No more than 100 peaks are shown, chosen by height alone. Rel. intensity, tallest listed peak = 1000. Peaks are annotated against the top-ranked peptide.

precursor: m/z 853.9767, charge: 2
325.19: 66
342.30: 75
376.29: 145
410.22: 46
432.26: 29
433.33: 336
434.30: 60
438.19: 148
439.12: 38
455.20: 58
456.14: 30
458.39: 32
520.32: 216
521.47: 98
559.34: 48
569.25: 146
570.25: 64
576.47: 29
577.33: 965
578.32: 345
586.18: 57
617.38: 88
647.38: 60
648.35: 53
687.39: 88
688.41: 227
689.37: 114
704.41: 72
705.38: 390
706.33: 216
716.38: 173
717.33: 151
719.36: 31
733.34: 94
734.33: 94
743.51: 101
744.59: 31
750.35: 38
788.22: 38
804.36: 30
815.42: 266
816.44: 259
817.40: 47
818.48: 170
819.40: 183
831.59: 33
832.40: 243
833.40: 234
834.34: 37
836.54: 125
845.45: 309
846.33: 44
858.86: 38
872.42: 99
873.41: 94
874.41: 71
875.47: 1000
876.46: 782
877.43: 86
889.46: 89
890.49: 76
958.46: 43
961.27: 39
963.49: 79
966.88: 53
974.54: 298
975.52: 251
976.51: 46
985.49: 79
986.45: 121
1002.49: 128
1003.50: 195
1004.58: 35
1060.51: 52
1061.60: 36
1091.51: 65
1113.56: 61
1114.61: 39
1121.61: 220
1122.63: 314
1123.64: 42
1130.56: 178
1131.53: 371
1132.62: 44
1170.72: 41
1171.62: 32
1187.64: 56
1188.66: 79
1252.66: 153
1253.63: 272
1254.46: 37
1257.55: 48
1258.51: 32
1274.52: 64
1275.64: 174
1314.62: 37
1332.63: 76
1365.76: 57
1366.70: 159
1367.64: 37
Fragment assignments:
m/z 325.19: b3-NH3+
m/z 376.29: y1+
m/z 433.33: y2+
m/z 434.30: y2+ iso1
m/z 438.19: b4-NH3+
m/z 439.12: b4-NH3+ iso1
m/z 455.20: b4+
m/z 520.32: y3+
m/z 521.47: y3+ iso1
m/z 559.34: y4-H2O+
m/z 569.25: b5-NH3+
m/z 570.25: b5-NH3+ iso1
m/z 577.33: y4+
m/z 578.32: y4+ iso1
m/z 586.18: b5+
m/z 687.39: y5-H2O+
m/z 688.41: y5-NH3+
m/z 689.37: y5-NH3+ iso1
m/z 705.38: y5+
m/z 706.33: y5+ iso1
m/z 716.38: b6-NH3+
m/z 733.34: b6+
m/z 815.42: b7-NH3+
m/z 818.48: y6+
m/z 832.40: b7+
m/z 872.42: b8-NH3+
m/z 875.47: y7+
m/z 889.46: b8+
m/z 974.54: y8+
m/z 985.49: b9-NH3+
m/z 1002.49: b9+
m/z 1113.56: b10-NH3+
m/z 1114.61: b10-NH3+ iso1
m/z 1121.61: y9+
m/z 1130.56: b10+
m/z 1187.64: b11+
m/z 1252.66: y10+
m/z 1257.55: b12-NH3+
m/z 1258.51: b12-NH3+ iso1
m/z 1314.62: b13-NH3+
m/z 1365.76: y11+
Hits:
1. QNVIMFVGLQGSGK(tmt) - very high
Theoretical neutral mass: 1705.9388 Da
Error: +0.0 ppm
Cleavages seen: 11 of 13
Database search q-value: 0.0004
From protein: Signal recognition particle subunit SRP54 (SRP54, P61011)
Protein's organism: Homo sapiens
Observed mass: 1705.939 Da
Residues whose order the peaks leave open: Q1-V3

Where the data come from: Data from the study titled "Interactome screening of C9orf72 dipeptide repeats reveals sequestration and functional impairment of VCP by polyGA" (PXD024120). Taxon: Homo sapiens. Experimental condition: strain: HEK293T; material: cells; extract: streptavidin pull-down of biotinylated proteins; mixed conditions: BioID2 alone, BioID2-polyGP, -polyGA, -polyPA, -polyGR, -polyPR, pools. Protease used: trypsin. The spectra come from Orbitrap Fusion Lumos, and fragmentation was by CID. The fragment scans are low resolution (about ±0.5 m/z).